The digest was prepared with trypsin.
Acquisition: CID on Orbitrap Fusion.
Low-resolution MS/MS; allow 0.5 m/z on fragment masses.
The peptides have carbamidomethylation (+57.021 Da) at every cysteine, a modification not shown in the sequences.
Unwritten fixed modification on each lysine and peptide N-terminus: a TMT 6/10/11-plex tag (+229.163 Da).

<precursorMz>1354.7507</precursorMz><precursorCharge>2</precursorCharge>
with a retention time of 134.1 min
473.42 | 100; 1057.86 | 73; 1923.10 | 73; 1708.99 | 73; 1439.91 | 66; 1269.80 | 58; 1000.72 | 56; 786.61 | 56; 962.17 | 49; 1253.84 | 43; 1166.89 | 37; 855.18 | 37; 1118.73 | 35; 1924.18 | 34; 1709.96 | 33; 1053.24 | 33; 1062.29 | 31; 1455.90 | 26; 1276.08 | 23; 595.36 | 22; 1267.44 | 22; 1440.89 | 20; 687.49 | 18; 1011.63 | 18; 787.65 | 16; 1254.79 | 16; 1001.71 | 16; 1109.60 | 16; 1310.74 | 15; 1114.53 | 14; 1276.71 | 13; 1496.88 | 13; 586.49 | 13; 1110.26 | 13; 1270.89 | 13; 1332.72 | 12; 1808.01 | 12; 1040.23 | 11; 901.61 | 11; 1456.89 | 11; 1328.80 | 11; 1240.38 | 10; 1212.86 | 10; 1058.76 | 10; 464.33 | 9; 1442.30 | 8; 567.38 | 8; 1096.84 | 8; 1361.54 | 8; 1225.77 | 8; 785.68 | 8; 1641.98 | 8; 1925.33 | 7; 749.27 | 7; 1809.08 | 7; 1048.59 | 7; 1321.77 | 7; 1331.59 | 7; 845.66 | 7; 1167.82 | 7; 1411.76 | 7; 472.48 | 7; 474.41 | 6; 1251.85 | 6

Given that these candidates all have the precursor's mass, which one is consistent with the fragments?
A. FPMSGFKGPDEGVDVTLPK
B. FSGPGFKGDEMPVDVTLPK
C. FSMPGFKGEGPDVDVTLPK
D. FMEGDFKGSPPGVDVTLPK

Answer: C
A count of matched b and y ions gives 21 for A, 16 for B, 26 for C and 17 for D.

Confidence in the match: near certain, 99%
Fragment annotation:
mz,ion
473.42,y2 +PK
586.49,y3 +L
687.49,y4 +T
786.61,y5 +V
901.61,y6 +D
1000.72,y7 +V
1212.86,y9 +PD
1269.80,y10 +G
1455.90,y12 +GE
1057.86,y16 2+
1166.89,y18 2+ +SM
464.33,b2 +FS
595.36,b3 +M
1253.84,b7
1310.74,b8 +G
1439.91,b9 +E
1496.88,b10 +G
1708.99,b12 +PD
855.18,b12 2+
1808.01,b13 +V
1923.10,b14 +D
962.17,b14 2+
1011.63,b15 2+ +V
1062.29,b16 2+ +T
1118.73,b17 2+ +L
1251.85,y10-H2O
1048.59,y16-H2O 2+
567.38,a3
1225.77,a7
474.41,y2 isotope
787.65,y5 isotope
1001.71,y7 isotope
1254.79,b7 isotope
1270.89,y10 isotope
1440.89,b9 isotope
1456.89,y12 isotope
1709.96,b12 isotope
1809.08,b13 isotope
1924.18,b14 isotope